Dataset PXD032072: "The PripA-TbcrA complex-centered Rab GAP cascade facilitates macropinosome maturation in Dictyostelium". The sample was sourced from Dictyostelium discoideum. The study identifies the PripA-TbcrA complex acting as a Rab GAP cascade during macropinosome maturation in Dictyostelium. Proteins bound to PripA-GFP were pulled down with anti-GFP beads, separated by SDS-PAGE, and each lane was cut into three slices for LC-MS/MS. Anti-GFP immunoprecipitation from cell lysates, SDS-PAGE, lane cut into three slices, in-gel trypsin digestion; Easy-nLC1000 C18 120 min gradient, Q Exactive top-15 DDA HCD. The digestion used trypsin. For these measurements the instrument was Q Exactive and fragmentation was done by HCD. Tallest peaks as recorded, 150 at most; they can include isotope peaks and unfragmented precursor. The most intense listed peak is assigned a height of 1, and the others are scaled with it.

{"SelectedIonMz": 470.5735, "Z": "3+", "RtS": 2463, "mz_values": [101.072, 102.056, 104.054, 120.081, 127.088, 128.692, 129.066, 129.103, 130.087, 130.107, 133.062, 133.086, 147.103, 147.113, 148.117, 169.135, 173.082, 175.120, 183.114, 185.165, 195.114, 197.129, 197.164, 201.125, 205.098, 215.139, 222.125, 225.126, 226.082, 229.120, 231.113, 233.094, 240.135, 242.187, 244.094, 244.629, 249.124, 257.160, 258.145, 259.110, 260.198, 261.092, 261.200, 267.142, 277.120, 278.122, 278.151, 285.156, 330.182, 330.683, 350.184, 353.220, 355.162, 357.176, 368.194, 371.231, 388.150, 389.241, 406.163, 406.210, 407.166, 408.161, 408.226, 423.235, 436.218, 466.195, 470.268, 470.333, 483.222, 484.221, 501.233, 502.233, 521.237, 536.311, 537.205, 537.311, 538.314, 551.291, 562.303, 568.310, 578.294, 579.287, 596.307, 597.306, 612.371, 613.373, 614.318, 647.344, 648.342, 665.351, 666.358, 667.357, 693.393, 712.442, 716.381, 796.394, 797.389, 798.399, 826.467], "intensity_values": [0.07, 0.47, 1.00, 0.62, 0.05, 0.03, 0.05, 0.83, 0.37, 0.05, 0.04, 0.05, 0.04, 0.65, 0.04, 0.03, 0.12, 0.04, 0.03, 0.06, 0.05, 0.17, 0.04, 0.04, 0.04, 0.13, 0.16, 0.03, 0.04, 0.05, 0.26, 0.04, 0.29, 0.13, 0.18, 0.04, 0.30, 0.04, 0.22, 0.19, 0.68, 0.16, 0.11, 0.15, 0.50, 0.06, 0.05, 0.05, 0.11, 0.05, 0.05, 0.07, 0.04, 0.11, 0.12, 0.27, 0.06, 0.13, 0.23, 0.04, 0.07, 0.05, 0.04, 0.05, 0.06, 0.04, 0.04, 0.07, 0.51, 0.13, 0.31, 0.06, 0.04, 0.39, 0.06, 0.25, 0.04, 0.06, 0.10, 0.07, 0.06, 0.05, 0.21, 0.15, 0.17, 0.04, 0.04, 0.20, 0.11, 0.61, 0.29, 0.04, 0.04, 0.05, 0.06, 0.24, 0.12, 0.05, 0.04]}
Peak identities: 147.113 = y1 +K | 260.198 = y2 +I | 389.241 = y3 +E | 536.311 = y4 +F | 665.351 = y5 +E | 796.394 = y6 +M | 258.145 = b2 +EK | 501.233 = b4 +QD | 614.318 = b5 +L | 129.103 = y1-H2O | 130.087 = y1-NH3 | 242.187 = y2-H2O | 371.231 = y3-H2O | 647.344 = y5-H2O | 240.135 = b2-H2O | 368.194 = b3-H2O | 483.222 = b4-H2O | 596.307 = b5-H2O | 102.056 = a1 | 201.125 = DL-CO internal | 229.120 = DL internal | 233.094 = ME-CO internal | 244.094 = QD internal | 249.124 = EF-CO internal | 257.160 = KQ internal | 259.110 = EF-H2O internal | 261.092 = ME internal | 277.120 = EF internal | 357.176 = QDL internal | 388.150 = EFE-H2O internal | 406.163 = EFE internal | 408.161 = MEF internal | 537.205 = MEFE internal | 101.072 = Q immonium | 104.054 = M immonium | 120.081 = F immonium | 130.107 = y1-H2O+i | 148.117 = y1+i | 261.200 = y2+i | 278.122 = EF internal+i | 407.166 = EFE internal+i | 484.221 = b4-H2O+i | 502.233 = b4+i | 537.311 = y4+i | 538.314 = y4+2i | 597.306 = b5-H2O+i | 648.342 = y5-H2O+i | 666.358 = y5+i | 667.357 = y5+2i
ID: EKQDLMEFEIK, 99%
PTMs: none
Chemical formula: C62H100N14O21S
Precursor error: +5.6 ppm
Explained intensity: 78%
Cleavages seen: 8 of 10
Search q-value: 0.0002
Protein match: PH domain-containing protein DDB_G0275795 (DDB_G0275795, Q1ZXL0)
Organism: Dictyostelium discoideum